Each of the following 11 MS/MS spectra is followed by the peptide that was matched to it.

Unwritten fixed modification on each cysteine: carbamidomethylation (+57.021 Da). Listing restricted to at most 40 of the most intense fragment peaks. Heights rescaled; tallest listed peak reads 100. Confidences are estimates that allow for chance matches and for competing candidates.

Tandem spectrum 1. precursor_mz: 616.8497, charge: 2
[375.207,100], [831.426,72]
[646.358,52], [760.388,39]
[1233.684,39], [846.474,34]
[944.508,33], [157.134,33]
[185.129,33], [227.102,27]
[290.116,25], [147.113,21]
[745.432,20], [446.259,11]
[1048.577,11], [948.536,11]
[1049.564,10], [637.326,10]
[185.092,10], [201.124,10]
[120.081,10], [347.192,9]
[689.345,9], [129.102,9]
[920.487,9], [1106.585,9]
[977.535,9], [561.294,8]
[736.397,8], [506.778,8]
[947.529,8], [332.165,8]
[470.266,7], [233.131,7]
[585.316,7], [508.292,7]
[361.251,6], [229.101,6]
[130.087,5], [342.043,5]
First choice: LATTTVTGIPMK
Est. probability: 0.99
Ion assignments:
* 129.102 = y1-H2O
* 130.087 = y1-NH3
* 147.113 = y1
* 157.134 = a2
* 185.129 = b2
* 201.124 = int(TV)
* 229.101 = int(PM)
* 375.207 = y3
* 470.266 = b5-H2O
* 646.358 = y6
* 745.432 = y7
* 846.474 = y8
* 947.529 = y9
* 1048.577 = y10

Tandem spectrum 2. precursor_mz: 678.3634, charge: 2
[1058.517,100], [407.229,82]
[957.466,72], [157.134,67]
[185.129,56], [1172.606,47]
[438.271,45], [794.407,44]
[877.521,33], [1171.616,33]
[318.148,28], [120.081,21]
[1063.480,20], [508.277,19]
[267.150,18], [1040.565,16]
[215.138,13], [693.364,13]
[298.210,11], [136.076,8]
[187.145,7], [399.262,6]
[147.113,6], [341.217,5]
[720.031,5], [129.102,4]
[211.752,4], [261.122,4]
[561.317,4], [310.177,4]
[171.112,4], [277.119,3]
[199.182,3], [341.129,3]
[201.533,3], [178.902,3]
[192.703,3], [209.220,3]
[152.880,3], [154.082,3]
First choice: AILTYTNATPYK
Est. probability: 0.99
Ion assignments:
* 129.102 = y1-H2O
* 136.076 = imm Y
* 147.113 = y1
* 157.134 = a2
* 185.129 = b2
* 187.145 = int(LT-CO)
* 215.138 = int(LT)
* 261.122 = int(PY)
* 298.210 = b3
* 310.177 = y2
* 399.262 = b4
* 407.229 = y3
* 508.277 = y4
* 693.364 = y6
* 794.407 = y7
* 957.466 = y8
* 1058.517 = y9
* 1171.616 = y10

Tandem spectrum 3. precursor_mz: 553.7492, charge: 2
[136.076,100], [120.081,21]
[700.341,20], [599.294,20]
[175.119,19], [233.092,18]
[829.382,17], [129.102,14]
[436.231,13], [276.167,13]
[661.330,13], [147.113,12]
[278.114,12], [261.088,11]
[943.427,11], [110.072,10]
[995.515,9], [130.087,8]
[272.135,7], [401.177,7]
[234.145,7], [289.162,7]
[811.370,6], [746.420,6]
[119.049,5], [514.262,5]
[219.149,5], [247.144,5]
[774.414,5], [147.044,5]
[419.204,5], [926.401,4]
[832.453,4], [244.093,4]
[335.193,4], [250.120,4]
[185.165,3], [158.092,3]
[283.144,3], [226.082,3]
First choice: YNETYFNR
Est. probability: 0.99
Ion assignments:
* 120.081 = imm F
* 136.076 = imm Y
* 158.092 = y1-NH3
* 175.119 = y1
* 226.082 = int(NE-H2O)
* 244.093 = int(NE)
* 250.120 = a2
* 261.088 = b2-NH3
* 272.135 = y2-NH3
* 278.114 = b2
* 289.162 = y2
* 419.204 = y3-NH3
* 436.231 = y3
* 599.294 = y4
* 700.341 = y5
* 811.370 = y6-H2O
* 829.382 = y6
* 926.401 = y7-NH3
* 943.427 = y7

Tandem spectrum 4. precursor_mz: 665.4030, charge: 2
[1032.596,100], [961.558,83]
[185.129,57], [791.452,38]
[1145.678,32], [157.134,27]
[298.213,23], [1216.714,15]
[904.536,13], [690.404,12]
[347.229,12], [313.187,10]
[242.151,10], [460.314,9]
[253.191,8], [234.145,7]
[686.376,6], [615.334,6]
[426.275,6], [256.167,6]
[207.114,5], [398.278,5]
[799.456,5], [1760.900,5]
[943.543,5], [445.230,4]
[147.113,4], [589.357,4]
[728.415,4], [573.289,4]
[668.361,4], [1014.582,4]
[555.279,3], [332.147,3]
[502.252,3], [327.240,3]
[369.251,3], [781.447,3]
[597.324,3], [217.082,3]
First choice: IAIAGLTTEILSK
Est. probability: 0.99
Ion assignments:
* 147.113 = y1
* 157.134 = a2
* 185.129 = b2
* 234.145 = y2
* 242.151 = int(IAG)
* 256.167 = int(AIA)
* 298.213 = b3
* 313.187 = int(AIAG)
* 332.147 = int(TTE)
* 347.229 = y3
* 369.251 = b4
* 398.278 = a5
* 426.275 = b5
* 445.230 = int(LTTE)
* 460.314 = y4
* 589.357 = y5
* 690.404 = y6
* 791.452 = y7
* 904.536 = y8
* 943.543 = y9-H2O
* 961.558 = y9
* 1014.582 = y10-H2O
* 1032.596 = y10
* 1145.678 = y11
* 1216.714 = y12

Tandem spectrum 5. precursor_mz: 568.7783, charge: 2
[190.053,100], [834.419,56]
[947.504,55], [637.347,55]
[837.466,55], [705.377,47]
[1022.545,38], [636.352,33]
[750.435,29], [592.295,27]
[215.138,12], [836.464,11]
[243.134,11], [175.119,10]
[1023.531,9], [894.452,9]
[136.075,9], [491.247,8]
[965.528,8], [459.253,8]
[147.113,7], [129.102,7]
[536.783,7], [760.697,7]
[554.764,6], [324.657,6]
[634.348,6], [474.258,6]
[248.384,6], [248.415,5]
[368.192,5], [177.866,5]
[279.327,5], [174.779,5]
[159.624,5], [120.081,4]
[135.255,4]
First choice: [Acetyl]-M[Oxidation]IEITDTQK
Est. probability: 0.99
Ion assignments:
* 129.102 = y1-H2O
* 147.113 = y1
* 190.053 = b1
* 215.138 = int(IT)
* 243.134 = int(IE)
* 474.258 = y8^2
* 491.247 = y4
* 536.783 = parent-CH4SO^2
* 592.295 = y5
* 705.377 = y6
* 834.419 = y7
* 947.504 = y8

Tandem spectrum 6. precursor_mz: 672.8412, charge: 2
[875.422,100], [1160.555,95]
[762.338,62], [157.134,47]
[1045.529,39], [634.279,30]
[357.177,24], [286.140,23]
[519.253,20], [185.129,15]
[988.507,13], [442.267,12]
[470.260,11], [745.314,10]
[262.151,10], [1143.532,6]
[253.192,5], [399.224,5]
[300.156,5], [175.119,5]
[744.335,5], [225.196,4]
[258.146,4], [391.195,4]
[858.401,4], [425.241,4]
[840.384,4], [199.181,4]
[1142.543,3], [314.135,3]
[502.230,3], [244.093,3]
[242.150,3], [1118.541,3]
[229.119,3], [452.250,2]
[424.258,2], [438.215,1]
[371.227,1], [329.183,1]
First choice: AIDGLLQDQESR
Est. probability: 0.99
Ion assignments:
* 157.134 = a2
* 175.119 = y1
* 185.129 = b2
* 229.119 = int(ID)
* 242.150 = int(LQ)
* 244.093 = int(QD)
* 262.151 = y2
* 286.140 = int(IDG)
* 300.156 = b3
* 329.183 = a4
* 357.177 = b4
* 391.195 = y3
* 399.224 = int(IDGL)
* 438.215 = y7^2
* 442.267 = a5
* 452.250 = b5-H2O
* 470.260 = b5
* 502.230 = y4-NH3
* 519.253 = y4
* 634.279 = y5
* 744.335 = y6-H2O
* 745.314 = y6-NH3
* 762.338 = y6
* 858.401 = y7-NH3
* 875.422 = y7
* 988.507 = y8
* 1045.529 = y9
* 1142.543 = y10-H2O
* 1143.532 = y10-NH3
* 1160.555 = y10

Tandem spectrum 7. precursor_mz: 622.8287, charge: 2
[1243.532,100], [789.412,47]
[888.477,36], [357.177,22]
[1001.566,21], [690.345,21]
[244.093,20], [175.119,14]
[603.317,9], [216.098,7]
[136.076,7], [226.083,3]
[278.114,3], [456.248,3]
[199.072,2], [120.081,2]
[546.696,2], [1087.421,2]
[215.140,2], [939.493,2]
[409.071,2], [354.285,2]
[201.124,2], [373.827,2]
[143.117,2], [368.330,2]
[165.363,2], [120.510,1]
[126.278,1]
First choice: NELVVSGELER
Est. probability: 0.99
Ion assignments:
* 175.119 = y1
* 216.098 = a2
* 226.083 = b2-H2O
* 244.093 = b2
* 357.177 = b3
* 456.248 = b4
* 603.317 = y5
* 690.345 = y6
* 789.412 = y7
* 888.477 = y8
* 1001.566 = y9

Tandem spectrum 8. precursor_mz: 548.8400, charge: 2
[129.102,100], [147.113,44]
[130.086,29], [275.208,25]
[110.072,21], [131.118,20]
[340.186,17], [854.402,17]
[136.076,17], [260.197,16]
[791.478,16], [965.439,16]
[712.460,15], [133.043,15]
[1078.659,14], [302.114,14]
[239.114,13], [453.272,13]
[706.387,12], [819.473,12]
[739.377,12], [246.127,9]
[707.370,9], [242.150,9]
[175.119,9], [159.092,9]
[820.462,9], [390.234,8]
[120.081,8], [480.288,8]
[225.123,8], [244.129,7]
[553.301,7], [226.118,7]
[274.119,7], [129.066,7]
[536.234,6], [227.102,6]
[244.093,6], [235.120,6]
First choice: QQKPELIIK
Est. probability: 0.90
Ion assignments:
* 129.102 = y1-H2O
* 130.086 = y1-NH3
* 147.113 = y1
* 239.114 = b2-H2O
* 260.197 = y2
* 340.186 = int(PEL)
* 453.272 = int(PELI)
* 706.387 = b6-H2O
* 707.370 = b6-NH3
* 712.460 = y6
* 819.473 = b7-H2O
* 820.462 = b7-NH3

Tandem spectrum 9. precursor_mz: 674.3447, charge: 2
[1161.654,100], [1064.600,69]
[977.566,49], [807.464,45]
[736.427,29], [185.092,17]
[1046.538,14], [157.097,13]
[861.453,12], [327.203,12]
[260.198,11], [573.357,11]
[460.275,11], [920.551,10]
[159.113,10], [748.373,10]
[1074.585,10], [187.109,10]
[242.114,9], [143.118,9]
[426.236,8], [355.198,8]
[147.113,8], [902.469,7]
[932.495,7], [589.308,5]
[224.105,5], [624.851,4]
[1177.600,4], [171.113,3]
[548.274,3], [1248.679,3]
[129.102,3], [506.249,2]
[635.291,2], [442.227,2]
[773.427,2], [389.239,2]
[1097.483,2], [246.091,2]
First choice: GIMNALLEETEK
Est. probability: 0.90
Ion assignments:
* 129.102 = y1-H2O
* 143.118 = a2
* 147.113 = y1
* 171.113 = b2
* 506.249 = y4
* 635.291 = y5
* 748.373 = y6
* 861.453 = y7
* 932.495 = y8
* 1046.538 = y9

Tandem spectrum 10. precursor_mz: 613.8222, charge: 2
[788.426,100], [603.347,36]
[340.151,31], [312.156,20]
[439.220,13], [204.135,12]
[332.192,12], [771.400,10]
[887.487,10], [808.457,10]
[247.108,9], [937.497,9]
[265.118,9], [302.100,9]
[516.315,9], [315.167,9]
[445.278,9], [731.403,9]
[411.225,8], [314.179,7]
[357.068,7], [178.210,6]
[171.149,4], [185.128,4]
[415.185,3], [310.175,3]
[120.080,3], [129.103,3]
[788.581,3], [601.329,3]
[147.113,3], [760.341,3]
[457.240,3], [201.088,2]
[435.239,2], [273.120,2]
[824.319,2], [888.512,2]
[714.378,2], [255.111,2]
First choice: [Gln->pyro-Glu]-QEVVGQSALQGK
Est. probability: 0.99
Ion assignments:
* 129.103 = y1-H2O
* 147.113 = y1
* 185.128 = int(AL)
* 204.135 = y2
* 255.111 = int(GQS-H2O)
* 273.120 = int(GQS)
* 312.156 = a3
* 315.167 = y3-NH3
* 332.192 = y3
* 340.151 = b3
* 411.225 = a4
* 439.220 = b4
* 445.278 = y4
* 516.315 = y5
* 603.347 = y6
* 714.378 = y7-NH3
* 731.403 = y7
* 771.400 = y8-NH3
* 788.426 = y8

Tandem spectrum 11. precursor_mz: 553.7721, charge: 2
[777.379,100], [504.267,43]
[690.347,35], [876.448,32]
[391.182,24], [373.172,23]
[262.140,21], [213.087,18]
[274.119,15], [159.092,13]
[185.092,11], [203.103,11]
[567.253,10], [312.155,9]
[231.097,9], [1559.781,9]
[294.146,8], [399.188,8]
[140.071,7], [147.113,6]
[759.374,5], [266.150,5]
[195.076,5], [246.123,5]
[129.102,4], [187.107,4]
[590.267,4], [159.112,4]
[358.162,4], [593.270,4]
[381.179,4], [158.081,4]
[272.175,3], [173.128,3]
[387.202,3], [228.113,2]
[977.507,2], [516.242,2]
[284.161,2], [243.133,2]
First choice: ETVSWIEDK
Est. probability: 0.99
Ion assignments:
* 129.102 = y1-H2O
* 147.113 = y1
* 159.092 = imm W
* 159.112 = int(VS-CO)
* 187.107 = int(VS)
* 203.103 = a2
* 213.087 = b2-H2O
* 231.097 = b2
* 243.133 = int(IE)
* 246.123 = int(SW-CO)
* 262.140 = y2
* 274.119 = int(SW)
* 312.155 = b3-H2O
* 358.162 = int(IED)
* 373.172 = y3-H2O
* 387.202 = int(SWI)
* 391.182 = y3
* 399.188 = b4-H2O
* 504.267 = y4
* 516.242 = int(SWIE)
* 690.347 = y5
* 759.374 = y6-H2O
* 777.379 = y6
* 876.448 = y7

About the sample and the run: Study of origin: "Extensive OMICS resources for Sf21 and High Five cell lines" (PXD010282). Organisms in this study: Spodoptera frugiperda and Trichoplusia ni. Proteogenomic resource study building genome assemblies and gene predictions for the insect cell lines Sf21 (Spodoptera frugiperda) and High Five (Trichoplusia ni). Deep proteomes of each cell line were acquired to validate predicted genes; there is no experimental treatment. The peptides come from proteins digested with trypsin. Multiply charged fragments may be listed at their singly charged m/z, since the data were charge-deconvoluted.